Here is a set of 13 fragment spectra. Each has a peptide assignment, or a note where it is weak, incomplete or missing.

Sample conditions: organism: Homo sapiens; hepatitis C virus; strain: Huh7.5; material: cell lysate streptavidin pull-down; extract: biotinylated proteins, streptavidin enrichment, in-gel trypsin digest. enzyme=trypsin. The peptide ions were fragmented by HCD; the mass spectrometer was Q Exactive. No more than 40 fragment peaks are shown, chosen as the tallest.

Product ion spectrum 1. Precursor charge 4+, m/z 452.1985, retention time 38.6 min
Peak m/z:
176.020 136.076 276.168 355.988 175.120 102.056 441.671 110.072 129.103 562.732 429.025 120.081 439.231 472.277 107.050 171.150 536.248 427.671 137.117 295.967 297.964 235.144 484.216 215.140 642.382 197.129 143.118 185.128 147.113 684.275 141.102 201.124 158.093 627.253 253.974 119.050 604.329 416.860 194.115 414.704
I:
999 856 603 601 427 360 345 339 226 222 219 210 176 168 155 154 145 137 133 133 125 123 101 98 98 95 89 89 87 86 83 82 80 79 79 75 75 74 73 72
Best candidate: VVHSYEELEENYTR, carrying a calcium ion in place of two protons (+37.947 Da) at an undetermined site
Probability: 40%
Peak identities:
102.056,imm. E
110.072,imm. H
136.076,imm. Y
158.093,y1-NH3
171.150,a2
175.120,y1
276.168,y2
439.231,y3
441.671,b7^2
536.248,y4-NH3
562.732,b9^2
627.253,b10^2
684.275,b11^2

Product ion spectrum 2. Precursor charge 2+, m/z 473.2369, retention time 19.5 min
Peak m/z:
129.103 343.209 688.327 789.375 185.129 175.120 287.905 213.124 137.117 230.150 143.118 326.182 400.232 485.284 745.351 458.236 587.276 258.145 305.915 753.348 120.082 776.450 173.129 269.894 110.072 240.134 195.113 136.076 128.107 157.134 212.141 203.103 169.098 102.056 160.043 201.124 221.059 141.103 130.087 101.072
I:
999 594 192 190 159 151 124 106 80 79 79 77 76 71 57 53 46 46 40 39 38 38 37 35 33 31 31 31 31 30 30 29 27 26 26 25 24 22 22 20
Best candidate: unknown

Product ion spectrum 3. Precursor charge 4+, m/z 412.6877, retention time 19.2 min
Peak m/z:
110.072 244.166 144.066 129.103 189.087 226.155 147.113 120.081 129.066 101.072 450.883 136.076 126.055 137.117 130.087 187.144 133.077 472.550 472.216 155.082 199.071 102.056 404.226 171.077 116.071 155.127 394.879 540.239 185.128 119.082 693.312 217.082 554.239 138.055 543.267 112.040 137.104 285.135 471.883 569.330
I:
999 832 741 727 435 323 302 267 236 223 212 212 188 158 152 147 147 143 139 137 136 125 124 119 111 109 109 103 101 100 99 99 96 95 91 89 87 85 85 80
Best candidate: DTQAM[Oxidation]KEM[Dioxidation]HFHPK
Probability: 35%
Peak identities:
101.072,imm. Q
102.056,imm. E
110.072,imm. H
120.081,imm. F
129.103,y1-H2O
130.087,y1-NH3
147.113,y1
189.087,a2
199.071,b2-H2O
217.082,b2
226.155,y2-H2O
244.166,y2
543.267,y8^2

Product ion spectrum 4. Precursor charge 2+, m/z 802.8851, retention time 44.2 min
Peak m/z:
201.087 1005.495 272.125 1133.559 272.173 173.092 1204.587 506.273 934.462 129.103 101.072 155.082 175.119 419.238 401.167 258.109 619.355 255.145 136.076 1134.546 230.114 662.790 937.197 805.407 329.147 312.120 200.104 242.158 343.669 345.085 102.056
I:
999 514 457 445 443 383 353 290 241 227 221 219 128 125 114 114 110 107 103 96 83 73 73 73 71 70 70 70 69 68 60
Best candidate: AEAEAQAEE[Carbamidomethyl]LSFPR
Probability: 55%
Other possibilities: AEAEAQAE[Carbamidomethyl]ELSFPR [15%]
Positional isomers that this scan does not fully resolve.
Peak identities (first sequence):
101.072,imm. Q
102.056,imm. E
173.092,a2
175.119,y1
200.104,AQ internal
201.087,b2
255.145,y2-NH3
272.125,b3
272.173,y2
329.147,EAQ internal
401.167,b4
419.238,y3
506.273,y4
619.355,y5
934.462,y7
1005.495,y8
1133.559,y9
1204.587,y10

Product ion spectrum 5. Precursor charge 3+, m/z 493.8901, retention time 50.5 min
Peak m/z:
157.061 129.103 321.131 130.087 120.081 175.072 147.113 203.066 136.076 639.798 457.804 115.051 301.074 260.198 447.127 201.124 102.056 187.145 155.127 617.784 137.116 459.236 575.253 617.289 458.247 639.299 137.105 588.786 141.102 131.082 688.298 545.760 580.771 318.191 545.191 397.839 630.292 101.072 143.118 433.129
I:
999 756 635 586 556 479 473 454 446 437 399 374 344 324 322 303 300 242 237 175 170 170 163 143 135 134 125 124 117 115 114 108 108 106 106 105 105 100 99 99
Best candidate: SDTSGDYEITLLK, carrying a calcium ion in place of two protons (+37.947 Da) at an undetermined site
Probability: 90%
Peak identities:
129.103,y1-H2O
130.087,y1-NH3
136.076,imm. Y
147.113,y1
175.072,a2
187.145,y3^2
203.066,b2
260.198,y2
459.236,y7^2
545.191,b6-H2O
588.786,y10^2
630.292,y11-H2O^2
639.299,y11^2
688.298,y12-NH3^2

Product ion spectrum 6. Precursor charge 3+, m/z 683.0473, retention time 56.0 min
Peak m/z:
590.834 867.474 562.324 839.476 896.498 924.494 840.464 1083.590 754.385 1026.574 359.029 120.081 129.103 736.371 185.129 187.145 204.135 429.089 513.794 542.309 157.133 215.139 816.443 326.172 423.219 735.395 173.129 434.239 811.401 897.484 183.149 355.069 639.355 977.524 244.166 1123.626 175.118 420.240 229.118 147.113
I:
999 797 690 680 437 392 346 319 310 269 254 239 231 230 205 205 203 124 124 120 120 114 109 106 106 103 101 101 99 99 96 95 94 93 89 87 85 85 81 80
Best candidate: unidentified

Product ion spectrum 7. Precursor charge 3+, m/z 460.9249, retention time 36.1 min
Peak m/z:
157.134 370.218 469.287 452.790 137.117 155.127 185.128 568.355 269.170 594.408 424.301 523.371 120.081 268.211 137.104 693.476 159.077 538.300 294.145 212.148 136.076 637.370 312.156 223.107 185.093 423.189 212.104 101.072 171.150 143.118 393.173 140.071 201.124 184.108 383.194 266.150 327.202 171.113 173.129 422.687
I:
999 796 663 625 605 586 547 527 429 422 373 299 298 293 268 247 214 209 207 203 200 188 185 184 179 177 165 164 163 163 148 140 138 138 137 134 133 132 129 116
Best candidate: AIADTGANVVVTGGK[Label:13C(6)15N(2)]
Probability: 99%
Peak identities:
137.117,y1-H2O
155.127,y1
157.134,a2
185.128,b2
212.148,y2
269.170,y3
370.218,y4
469.287,y5
568.355,y6

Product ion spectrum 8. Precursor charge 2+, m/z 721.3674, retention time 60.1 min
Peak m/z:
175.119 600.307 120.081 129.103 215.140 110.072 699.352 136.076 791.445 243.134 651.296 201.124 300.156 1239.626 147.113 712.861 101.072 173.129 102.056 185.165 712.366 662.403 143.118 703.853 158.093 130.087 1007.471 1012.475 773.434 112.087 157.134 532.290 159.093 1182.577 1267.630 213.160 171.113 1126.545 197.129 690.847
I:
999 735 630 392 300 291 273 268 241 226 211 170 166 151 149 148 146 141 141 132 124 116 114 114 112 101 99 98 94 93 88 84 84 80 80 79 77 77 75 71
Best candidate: LEGLTDEINFLR and a sodium ion in place of a proton (+21.982 Da), position not fixed by the fragments
Probability: 90%
Peak identities:
102.056,imm. E
112.087,imm. R-NH3
120.081,imm. F
143.118,GL-CO internal
158.093,y1-NH3
171.113,GL internal
175.119,y1
215.140,a2
243.134,b2
300.156,b3
532.290,y4-NH3
600.307,y10^2
651.296,b6
662.403,y5
712.366,precursor-H2O^2
712.861,precursor-NH3^2
773.434,y6-H2O
791.445,y6
1007.471,b9
1012.475,y8-NH3
1182.577,y10-NH3
1239.626,a11
1267.630,b11

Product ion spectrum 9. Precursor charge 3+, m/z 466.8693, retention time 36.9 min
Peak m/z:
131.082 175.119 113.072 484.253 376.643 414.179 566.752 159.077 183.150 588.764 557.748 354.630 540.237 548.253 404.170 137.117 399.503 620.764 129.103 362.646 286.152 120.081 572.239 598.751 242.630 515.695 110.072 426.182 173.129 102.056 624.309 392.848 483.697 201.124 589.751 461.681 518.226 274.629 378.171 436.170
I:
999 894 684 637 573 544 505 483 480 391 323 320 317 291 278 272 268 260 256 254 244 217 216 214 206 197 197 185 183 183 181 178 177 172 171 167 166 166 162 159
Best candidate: GTPLDTEVPM[Oxidation]ER, carrying a calcium ion in place of two protons (+37.947 Da) at an undetermined site
Probability: 40%
Peak identities:
102.056,imm. E
131.082,a2
159.077,b2
175.119,y1
242.630,y4-CH4SO^2
274.629,y4^2
286.152,y2-H2O
414.179,y10^3
483.697,y8-CH4SO^2
484.253,y4-CH4SO
515.695,y8^2
540.237,y9-CH4SO^2
548.253,y4
572.239,y9^2
588.764,y10-CH4SO^2
620.764,y10^2

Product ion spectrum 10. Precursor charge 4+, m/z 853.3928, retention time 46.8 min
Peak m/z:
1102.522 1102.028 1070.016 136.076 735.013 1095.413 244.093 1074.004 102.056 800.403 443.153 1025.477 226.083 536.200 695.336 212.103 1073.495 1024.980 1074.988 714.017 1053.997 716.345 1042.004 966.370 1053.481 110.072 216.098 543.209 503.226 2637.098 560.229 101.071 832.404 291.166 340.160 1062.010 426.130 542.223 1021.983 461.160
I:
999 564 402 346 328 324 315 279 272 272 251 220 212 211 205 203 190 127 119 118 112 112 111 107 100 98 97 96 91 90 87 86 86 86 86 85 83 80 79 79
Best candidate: SGNSDVYENEIPGGQYTNLH[Carbamidomethyl]FQAHSM[Oxidation]GLGSK
Probability: 30%
Peak identities:
101.071,imm. Q
102.056,imm. E
110.072,imm. H
136.076,imm. Y
212.103,PGG internal
216.098,TN internal
226.083,EN-H2O internal
244.093,EN internal
291.166,y3
340.160,PGGQ internal
443.153,b5-H2O
461.160,b5
503.226,PGGQY internal
536.200,YENE internal
542.223,b6-H2O
543.209,b6-NH3
560.229,b6
695.336,y7
735.013,y20^3
832.404,y8
966.370,b9
1024.980,y18^2
1025.477,y18^2 13C
1053.481,y19^2
1070.016,y20-CH4SO^2
1095.413,b10
1102.028,y20^2
1102.522,y20^2 13C

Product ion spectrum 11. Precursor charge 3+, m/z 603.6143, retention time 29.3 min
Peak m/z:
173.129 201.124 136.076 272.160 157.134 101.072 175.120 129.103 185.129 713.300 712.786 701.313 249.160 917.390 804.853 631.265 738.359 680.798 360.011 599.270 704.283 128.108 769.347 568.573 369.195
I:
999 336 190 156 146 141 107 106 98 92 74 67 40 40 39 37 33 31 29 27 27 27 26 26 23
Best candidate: TVAIYSEQDTGQM[Oxidation]H[Carbamidomethyl]R
Probability: 75%
Peak identities:
101.072,imm. Q
136.076,imm. Y
157.134,AI-CO internal
173.129,a2
175.120,y1
185.129,AI internal
201.124,b2
272.160,b3
369.195,y2
631.265,y10^2
680.798,y11-CH4SO^2
701.313,y5
704.283,y11-NH3^2
712.786,y11^2
738.359,y6-CH4SO
769.347,y12^2
804.853,y13^2
917.390,y7

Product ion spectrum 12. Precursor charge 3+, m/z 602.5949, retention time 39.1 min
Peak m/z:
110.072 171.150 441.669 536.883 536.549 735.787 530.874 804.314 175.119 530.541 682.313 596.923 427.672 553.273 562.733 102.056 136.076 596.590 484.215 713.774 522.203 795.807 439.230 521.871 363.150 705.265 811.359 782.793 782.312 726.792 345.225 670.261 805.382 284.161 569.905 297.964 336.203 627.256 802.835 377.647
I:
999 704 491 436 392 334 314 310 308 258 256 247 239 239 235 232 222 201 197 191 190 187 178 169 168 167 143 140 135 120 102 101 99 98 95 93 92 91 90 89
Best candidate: VVHSYEELEENYTR plus a calcium ion in place of two protons (+37.947 Da), site not determined
Probability: 90%
Peak identities:
102.056,imm. E
110.072,imm. H
136.076,imm. Y
171.150,a2
175.119,y1
336.203,b3
439.230,y3
441.669,b7^2
536.549,y12^3
536.883,y12^3 13C
553.273,y4
562.733,b9^2
596.590,precursor-H2O^3
596.923,precursor-NH3^3
627.256,b10^2
682.313,y5
735.787,y11^2
795.807,y12-NH3^2
804.314,y12^2
811.359,y6

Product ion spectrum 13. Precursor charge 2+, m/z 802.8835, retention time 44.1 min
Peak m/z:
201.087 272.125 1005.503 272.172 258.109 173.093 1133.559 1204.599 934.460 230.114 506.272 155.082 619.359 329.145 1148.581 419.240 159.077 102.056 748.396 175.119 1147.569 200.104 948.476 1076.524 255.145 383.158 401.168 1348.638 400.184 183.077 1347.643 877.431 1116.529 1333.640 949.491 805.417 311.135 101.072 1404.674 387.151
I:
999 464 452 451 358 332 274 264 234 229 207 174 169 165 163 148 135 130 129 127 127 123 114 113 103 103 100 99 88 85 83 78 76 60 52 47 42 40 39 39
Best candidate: AEAEAQAE[Carbamidomethyl]ELSFPR
Probability: 50%
Other possibilities: AEAEAQAEE[Carbamidomethyl]LSFPR [25%]
Positional isomers that this scan does not fully resolve.
Peak identities (first sequence):
101.072,imm. Q
102.056,imm. E
173.093,a2
175.119,y1
183.077,b2-H2O
200.104,AQ internal
201.087,b2
230.114,AE[Carbamidomethyl]-CO internal
255.145,y2-NH3
258.109,AE[Carbamidomethyl] internal
272.125,b3
272.172,y2
311.135,EAQ-H2O internal
329.145,EAQ internal
383.158,b4-H2O
387.151,AE[Carbamidomethyl]E internal
400.184,AEAQ internal
401.168,b4
419.240,y3
506.272,y4
619.359,y5
748.396,y6
934.460,y7
1005.503,y8
1116.529,y9-NH3
1133.559,y9
1204.599,y10
1333.640,y11
1404.674,y12